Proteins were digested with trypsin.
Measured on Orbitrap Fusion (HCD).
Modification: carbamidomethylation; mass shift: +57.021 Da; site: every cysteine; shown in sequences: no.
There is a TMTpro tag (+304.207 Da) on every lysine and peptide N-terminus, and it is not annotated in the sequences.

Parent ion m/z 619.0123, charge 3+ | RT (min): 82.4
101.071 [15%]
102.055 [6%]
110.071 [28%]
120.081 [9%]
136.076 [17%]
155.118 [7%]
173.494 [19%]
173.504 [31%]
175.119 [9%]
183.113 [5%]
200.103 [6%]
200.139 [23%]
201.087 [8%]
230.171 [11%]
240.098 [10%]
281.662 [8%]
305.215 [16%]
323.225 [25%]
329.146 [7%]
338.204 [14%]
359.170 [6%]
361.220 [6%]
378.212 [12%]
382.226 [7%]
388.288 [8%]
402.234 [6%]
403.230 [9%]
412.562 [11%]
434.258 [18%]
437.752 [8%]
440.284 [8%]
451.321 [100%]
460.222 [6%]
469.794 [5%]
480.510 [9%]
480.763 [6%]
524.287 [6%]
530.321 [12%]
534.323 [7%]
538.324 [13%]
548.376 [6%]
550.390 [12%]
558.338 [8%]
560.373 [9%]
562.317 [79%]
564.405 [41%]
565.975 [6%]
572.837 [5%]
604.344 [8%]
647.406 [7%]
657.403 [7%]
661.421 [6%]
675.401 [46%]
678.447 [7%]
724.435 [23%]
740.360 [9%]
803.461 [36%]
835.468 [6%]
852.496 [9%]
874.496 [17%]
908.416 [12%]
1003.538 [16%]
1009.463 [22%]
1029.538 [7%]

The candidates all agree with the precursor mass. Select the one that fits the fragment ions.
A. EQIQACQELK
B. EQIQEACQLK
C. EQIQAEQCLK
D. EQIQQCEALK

C fits best. The counts of b and y ions that match are 7 for A, 8 for B, 10 for C and 6 for D.

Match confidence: 99%
Marked peaks: 101.071 imm Q, 102.055 imm E, 200.103 internal-QA, 201.087 internal-AE, 305.215 whole tag, 329.146 internal-QAE, 434.258 b1, 451.321 y1, 534.323 a2, 562.317 b2, 564.405 y2, 647.406 a3, 675.401 b3, 724.435 y3, 803.461 b4, 835.468 y4-NH3, 852.496 y4, 874.496 b5, 1003.538 b6